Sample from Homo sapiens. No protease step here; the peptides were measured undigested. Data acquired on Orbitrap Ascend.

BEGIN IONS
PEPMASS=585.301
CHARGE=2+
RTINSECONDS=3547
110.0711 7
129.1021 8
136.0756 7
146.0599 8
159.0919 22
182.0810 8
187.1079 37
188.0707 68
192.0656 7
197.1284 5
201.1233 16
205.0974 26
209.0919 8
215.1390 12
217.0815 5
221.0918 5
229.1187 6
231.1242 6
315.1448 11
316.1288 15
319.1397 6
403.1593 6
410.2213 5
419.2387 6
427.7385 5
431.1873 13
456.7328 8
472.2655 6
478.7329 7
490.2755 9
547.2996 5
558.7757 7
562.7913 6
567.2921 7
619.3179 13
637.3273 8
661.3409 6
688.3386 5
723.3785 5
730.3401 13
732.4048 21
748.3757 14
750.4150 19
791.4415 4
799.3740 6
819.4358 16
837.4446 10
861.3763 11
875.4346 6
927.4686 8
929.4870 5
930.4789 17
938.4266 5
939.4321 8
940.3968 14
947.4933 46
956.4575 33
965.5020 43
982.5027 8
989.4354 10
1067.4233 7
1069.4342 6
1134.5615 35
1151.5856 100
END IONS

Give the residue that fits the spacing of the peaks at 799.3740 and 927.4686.
gap=128.0946; residue=lysine (K); residue mass=128.0950

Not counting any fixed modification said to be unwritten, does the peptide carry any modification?
No, none.

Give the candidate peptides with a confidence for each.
{"ELKHELSQW": "very high"}

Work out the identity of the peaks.
205.0974 y1, 799.3740 y6, 927.4686 y7, 637.3273 b5, 750.4150 b6, 837.4446 b7, 965.5020 b8, 315.1448 y2-H2O, 316.1288 y2-NH3, 403.1593 y3-NH3, 490.2755 b4-H2O, 619.3179 b5-H2O, 732.4048 b6-H2O, 819.4358 b7-H2O, 410.2213 b7-H2O²⁺, 947.4933 b8-H2O, 215.1390 a2, 110.0711 H immonium, 159.0919 W immonium

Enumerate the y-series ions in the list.
y1, y6 and y7.

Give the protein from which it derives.
Max-binding protein MNT (MNT, Q99583), residues 298 to 306.

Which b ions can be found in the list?
b5, b6, b7 and b8.